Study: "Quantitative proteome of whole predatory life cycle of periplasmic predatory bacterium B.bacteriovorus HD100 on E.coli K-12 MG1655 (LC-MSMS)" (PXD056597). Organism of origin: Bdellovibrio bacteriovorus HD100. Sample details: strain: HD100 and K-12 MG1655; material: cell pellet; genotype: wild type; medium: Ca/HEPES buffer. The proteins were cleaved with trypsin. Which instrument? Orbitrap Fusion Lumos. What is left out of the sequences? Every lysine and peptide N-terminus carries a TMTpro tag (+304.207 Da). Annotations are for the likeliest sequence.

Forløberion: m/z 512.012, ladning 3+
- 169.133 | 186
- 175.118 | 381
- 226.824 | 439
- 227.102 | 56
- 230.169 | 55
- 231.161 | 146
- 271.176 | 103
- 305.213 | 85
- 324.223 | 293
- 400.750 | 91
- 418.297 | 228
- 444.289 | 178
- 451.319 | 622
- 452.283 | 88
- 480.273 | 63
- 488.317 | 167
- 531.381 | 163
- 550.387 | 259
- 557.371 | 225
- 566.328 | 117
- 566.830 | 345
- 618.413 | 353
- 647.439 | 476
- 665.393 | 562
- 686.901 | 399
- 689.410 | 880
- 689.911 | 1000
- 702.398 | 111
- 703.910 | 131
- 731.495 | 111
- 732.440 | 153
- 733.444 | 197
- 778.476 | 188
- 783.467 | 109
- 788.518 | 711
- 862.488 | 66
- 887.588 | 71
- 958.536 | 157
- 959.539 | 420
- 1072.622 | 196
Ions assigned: 305.213 whole tag, 324.223 y3++, 418.297 b1, 451.319 y1, 531.381 b2, 550.387 y2, 618.413 b3, 647.439 y3, 731.495 b4, 788.518 b5, 887.588 b6
Ranking:
- LISLGVPVK | 99%
Elemental formula: C60[13C]14H130N12[15N]4O17 | Monoisotopic mass: 1533.0151 Da | Explained intensity: 32% | Backbone bonds with an ion: 8 of 8 | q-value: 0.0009 | Protein: DNA polymerase III subunit gamma/tau (dnaX, Q6MH32) | Protein's organism: Bdellovibrio bacteriovorus | Observed mass: 1533.014 Da | Residues whose order the peaks leave open: none